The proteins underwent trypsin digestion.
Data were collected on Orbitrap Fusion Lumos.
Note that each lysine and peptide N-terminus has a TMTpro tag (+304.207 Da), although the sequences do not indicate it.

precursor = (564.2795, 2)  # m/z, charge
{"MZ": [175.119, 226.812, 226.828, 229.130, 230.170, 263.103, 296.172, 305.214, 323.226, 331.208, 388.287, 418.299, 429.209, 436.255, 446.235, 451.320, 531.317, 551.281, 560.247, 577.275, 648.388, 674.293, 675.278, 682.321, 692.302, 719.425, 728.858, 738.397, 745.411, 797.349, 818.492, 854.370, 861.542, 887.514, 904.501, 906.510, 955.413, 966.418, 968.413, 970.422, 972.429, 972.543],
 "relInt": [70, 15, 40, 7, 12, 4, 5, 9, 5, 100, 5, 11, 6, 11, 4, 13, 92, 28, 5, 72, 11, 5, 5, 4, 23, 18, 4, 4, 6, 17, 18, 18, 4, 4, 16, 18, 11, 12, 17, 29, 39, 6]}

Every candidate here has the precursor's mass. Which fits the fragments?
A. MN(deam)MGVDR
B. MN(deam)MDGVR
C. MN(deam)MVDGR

The answer is MN(deam)MDGVR, option B. Matched b and y ions per candidate: 7 for A, 10 for B and 7 for C.

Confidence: very strong
Fragment annotation: {"331.21": "y3+", "577.28": "y5+", "175.12": "y1+", "551.28": "b2+", "692.30": "y6+", "854.37": "b5+", "797.35": "b4+", "436.26": "b1+", "305.21": "intact tag", "429.21": "y4-NH3+", "675.28": "y6-NH3+", "674.29": "y6-H2O+", "560.25": "y5-NH3+", "682.32": "b3+", "446.24": "y4+"}